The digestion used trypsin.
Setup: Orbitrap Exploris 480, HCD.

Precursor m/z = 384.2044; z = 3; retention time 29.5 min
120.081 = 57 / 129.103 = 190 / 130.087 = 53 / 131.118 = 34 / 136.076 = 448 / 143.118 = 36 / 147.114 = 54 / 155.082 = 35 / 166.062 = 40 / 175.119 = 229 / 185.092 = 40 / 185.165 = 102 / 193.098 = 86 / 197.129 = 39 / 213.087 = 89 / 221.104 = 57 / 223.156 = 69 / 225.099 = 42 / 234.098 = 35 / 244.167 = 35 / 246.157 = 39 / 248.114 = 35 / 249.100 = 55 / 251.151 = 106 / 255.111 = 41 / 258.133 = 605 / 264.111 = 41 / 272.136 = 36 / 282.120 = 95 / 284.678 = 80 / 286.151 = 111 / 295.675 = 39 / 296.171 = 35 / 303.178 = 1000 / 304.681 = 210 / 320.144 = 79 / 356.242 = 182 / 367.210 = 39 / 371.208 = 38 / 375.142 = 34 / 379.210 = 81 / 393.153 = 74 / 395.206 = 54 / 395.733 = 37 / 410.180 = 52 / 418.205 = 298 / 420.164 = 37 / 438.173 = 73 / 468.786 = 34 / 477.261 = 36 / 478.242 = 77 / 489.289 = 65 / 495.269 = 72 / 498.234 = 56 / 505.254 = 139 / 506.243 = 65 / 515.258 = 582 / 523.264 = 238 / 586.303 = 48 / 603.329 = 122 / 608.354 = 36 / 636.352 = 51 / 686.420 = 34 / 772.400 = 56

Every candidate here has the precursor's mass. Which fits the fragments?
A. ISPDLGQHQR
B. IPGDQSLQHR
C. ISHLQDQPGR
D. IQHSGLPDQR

D - IQHSGLPDQR. Matched b and y ion counts: 2 for A, 1 for B, 1 for C and 9 for D.

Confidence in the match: 0.99
What each peak is: 175.119 (y1) | 303.178 (y2) | 418.205 (y3) | 515.258 (y4) | 258.133 (y4 2+) | 772.400 (y7) | 379.210 (b3) | 523.264 (b5) | 636.352 (b6) | 286.151 (y2-NH3) | 498.234 (y4-NH3) | 505.254 (b5-H2O) | 495.269 (a5) | 608.354 (a6) | 185.092 (int. PD-CO) | 213.087 (int. PD) | 225.099 (int. HS) | 264.111 (int. HSG-H2O) | 282.120 (int. HSG) | 395.206 (int. HSGL) | 410.180 (int. QHSG)